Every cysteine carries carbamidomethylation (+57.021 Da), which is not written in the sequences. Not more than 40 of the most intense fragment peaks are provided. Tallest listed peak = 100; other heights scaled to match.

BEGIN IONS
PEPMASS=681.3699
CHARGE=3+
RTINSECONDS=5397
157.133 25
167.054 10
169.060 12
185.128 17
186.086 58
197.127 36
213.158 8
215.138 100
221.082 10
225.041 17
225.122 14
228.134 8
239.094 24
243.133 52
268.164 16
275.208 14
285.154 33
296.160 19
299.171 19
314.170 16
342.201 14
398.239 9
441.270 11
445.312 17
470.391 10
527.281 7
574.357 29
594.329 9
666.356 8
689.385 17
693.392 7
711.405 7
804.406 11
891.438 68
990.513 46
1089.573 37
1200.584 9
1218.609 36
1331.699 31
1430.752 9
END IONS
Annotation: 275.208 (y2 +KK), 445.312 (y4 +GI), 574.357 (y5 +E), 689.385 (y6 +D), 804.406 (y7 +D), 891.438 (y8 +S), 990.513 (y9 +V), 1089.573 (y10 +V), 1218.609 (y11 +E), 1331.699 (y12 +L), 666.356 (y12^2), 1430.752 (y13 +V), 243.133 (b2 +EL), 314.170 (b3 +A), 711.405 (b7), 225.122 (b2-18), 296.160 (b3-18), 594.329 (b6-18), 693.392 (b7-18), 215.138 (a2), 157.133 (int. LA-28), 185.128 (int. LA), 186.086 (int. GQ), 213.158 (int. VL), 228.134 (int. QV), 285.154 (int. GQV), 299.171 (int. LGQ), 342.201 (int. VLE), 398.239 (int. LGQV), 441.270 (int. VLEV)
Ranked matches:
1. ELALGQVLEVVSDDEGIKK (very high)
Modifications: none
Formula: C89H152N22O32
Precursor mass error: -3.1 ppm
Intensity explained: 83%
Backbone bonds with an ion: 13 of 18
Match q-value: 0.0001
Protein's organism: Nitrospira moscoviensis
Precursor neutral mass: 2041.088 Da
Stretches of unproven order: E1-L2, L4-Q6, G16-I17

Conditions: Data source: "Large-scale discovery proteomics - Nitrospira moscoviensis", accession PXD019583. The sample analysed here came from Nitrospira moscoviensis. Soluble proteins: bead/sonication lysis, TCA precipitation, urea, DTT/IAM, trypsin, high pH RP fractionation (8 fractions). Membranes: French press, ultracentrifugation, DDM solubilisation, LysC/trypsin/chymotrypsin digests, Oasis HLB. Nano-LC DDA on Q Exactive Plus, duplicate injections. Conditions of this sample: run type: fraction series; strain: M-1; genome: NZ_CP011801.1; material: cells; medium: NOB mineral salts medium with nitrite; setting: membrane bioreactor, steady state; extract: soluble protein fraction, high pH reversed-phase fractionated; fraction: high pH fraction 4. The protease used was trypsin.